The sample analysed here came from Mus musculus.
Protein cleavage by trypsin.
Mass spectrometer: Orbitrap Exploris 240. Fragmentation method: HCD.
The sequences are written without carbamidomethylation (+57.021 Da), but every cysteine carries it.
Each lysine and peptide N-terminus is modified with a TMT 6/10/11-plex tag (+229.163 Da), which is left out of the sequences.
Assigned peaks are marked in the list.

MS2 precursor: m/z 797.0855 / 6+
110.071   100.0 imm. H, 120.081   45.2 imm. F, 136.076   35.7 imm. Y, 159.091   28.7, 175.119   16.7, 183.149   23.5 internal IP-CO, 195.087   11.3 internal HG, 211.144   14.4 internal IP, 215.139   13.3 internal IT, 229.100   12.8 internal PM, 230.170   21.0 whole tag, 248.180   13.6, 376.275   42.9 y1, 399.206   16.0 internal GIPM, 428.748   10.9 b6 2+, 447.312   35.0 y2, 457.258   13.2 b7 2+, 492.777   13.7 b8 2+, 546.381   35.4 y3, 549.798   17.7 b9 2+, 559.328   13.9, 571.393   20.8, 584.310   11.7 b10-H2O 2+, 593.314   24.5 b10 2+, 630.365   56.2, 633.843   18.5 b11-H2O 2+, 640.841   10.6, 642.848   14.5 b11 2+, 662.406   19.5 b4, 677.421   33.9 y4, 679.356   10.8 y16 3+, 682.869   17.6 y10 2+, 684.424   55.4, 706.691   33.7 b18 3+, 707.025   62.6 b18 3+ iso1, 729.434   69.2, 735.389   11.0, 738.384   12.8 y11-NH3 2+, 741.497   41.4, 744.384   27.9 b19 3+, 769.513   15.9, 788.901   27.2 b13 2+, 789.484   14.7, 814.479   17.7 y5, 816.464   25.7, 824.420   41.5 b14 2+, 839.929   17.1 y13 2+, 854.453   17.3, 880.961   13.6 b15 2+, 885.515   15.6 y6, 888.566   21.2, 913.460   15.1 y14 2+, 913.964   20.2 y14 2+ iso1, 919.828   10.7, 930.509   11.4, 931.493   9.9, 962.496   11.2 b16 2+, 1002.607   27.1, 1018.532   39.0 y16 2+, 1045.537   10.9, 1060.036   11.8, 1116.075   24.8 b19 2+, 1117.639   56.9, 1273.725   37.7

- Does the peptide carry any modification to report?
  No reportable modification.

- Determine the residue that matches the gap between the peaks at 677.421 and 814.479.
  The step is 137.058; histidine (H) has residue mass 137.059 and matches it.

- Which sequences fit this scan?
  AFITHGGANSVYEAIYHGIPMIGIPLFGEQHDNIAHMVAK
How sure: 99%
Lower-ranked matches: none